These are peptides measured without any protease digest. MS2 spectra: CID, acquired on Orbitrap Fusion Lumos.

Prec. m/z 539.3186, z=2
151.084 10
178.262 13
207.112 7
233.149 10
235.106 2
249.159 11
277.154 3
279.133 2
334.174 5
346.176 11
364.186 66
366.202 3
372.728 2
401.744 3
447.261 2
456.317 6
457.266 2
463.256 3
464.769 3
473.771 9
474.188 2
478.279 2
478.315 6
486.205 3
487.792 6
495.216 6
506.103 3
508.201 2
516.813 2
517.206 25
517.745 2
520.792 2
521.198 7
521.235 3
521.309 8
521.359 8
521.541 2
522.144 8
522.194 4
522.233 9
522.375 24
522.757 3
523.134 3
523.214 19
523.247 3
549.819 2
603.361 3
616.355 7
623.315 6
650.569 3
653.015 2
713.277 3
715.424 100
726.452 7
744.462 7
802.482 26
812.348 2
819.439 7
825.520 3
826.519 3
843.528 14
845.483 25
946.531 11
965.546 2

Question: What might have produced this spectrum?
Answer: AYVLRLETL
Confidence: 99%

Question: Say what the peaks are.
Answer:
ion	m/z
a2	207.112
y2	233.149
b2	235.106
b3	334.174
y6++	372.728
b4	447.261
y4-H2O	457.266
b8-H2O++	464.769
b8++	473.771
b5	603.361
y6-H2O	726.452
y6	744.462
y7-H2O	825.520
y7	843.528
b7	845.483
b8	946.531
Another precursor seems to contribute: IYFQAPVKI [z=2] - b2 277.154, y4 456.317, b5 623.315, y7 802.482, b7 819.439, y8 965.546